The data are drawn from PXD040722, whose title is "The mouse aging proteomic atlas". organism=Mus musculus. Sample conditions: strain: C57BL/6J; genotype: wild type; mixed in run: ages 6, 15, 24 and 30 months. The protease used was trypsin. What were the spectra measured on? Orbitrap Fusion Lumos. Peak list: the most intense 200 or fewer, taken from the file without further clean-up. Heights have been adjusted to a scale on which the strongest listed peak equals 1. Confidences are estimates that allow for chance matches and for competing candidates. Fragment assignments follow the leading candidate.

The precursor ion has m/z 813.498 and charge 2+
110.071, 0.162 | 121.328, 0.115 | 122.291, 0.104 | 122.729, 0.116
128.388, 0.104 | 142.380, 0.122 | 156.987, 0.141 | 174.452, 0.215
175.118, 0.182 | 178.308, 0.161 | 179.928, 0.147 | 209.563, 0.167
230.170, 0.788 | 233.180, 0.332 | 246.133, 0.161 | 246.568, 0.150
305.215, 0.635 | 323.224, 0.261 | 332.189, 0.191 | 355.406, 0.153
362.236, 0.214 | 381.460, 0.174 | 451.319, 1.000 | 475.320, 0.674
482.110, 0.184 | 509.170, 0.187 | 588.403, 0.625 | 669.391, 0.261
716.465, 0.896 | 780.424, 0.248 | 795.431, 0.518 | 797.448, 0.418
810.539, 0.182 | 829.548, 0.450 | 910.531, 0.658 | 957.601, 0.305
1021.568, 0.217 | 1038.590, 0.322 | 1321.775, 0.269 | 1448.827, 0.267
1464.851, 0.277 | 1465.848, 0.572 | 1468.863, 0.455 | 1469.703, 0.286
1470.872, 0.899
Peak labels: y1 = 451.319, b4 = 716.465, b2 = 475.320, y4 = 910.531, tag ion = 305.215, b3 = 588.403, b5 = 829.548, y3 = 797.448, y5 = 1038.590, b6 = 957.601, y2 = 669.391, y3-NH3 = 780.424, y5-NH3 = 1021.568, b1 = 362.236
Rank 1: (tmtpro)-GLLQLQW(diox)K(tmtpro) (0.90)
Mods: a TMTpro tag on the N-terminus, dioxidation on W7 and a TMTpro tag on K8
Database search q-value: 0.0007
Observed mass: 1624.981 Da
Order taken from the database: none